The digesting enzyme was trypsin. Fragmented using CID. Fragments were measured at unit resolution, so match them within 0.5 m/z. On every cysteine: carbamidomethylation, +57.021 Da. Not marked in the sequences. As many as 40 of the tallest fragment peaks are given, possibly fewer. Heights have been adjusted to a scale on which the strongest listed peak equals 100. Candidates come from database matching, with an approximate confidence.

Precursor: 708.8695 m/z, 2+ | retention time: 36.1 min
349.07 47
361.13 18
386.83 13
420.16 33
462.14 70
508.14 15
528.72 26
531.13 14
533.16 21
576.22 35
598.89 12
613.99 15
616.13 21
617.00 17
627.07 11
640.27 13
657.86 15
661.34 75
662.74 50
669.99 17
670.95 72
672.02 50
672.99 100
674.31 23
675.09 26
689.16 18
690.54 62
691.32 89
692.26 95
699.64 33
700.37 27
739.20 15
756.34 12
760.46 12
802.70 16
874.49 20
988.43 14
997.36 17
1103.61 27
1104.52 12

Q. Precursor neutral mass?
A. Neutral mass = 2 × (m/z − 1.00728) = 1415.724 Da.

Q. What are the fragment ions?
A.
- 420.16: y4
- 533.16: y5
- 640.27: b6-NH3
- 661.34: y6
- 699.64: precursor-H2O^2
- 739.20: b7-NH3
- 756.34: b7
- 760.46: y7
- 874.49: y8
- 988.43: y9
- 997.36: b9
- 1103.61: y10
- 1104.52: y10 isotope

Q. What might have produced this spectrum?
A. LAEDNNVQLSSVK (confidence 0.99)

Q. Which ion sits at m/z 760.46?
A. The peak at m/z 760.46 is y7: the last 7 residues (VQLSSVK), charge 1+.

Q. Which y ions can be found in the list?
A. y4, y5, y6, y7, y8, y9 and y10.

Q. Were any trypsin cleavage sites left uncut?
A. The peptide contains none.